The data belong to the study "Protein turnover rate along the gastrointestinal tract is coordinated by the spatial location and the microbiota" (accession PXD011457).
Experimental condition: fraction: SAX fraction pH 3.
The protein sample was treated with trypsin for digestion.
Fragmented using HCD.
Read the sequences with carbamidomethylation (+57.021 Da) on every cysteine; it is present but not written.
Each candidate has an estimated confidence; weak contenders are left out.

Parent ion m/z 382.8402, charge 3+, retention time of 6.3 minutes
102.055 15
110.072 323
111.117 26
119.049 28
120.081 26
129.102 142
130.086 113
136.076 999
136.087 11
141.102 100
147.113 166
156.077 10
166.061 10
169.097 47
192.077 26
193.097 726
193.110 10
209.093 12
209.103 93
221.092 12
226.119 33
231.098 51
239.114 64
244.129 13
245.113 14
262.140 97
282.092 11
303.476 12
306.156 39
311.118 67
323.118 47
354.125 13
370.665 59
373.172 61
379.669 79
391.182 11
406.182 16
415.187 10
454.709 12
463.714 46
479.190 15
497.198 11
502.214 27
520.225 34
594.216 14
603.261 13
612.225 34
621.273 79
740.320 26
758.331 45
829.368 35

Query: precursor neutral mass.
Subtract 1.00728 from the m/z and multiply the result by 3: 1145.499 Da.

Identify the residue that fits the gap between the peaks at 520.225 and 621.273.
A difference of 101.048 is observed; it matches threonine (T), residue mass 101.048.

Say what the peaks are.
y1 at 147.113; y2 at 262.140; y3 at 391.182; y4 at 520.225; y5 at 621.273; y6 at 758.331; y6 2+ at 379.669; y7 at 829.368; y7 2+ at 415.187; y8 2+ at 463.714; b2 at 221.092; y1-H2O at 129.102; y1-NH3 at 130.086; y2-H2O at 244.129; y2-NH3 at 245.113; y3-H2O at 373.172; y4-H2O at 502.214; y5-H2O at 603.261; y6-H2O at 740.320; y6-H2O 2+ at 370.665; y7-H2O 2+ at 406.182; y8-H2O 2+ at 454.709; a2 at 193.097; int(PA-CO) at 141.102; int(PA) at 169.097; int(AH) at 209.103; int(TE) at 231.098; int(HT) at 239.114; int(PAH) at 306.156; int(HTEE) at 497.198; imm E at 102.055; imm H at 110.072; imm Y at 136.076

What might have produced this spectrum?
{"GYPAHTEEDK": 0.99}

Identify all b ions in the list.
b2.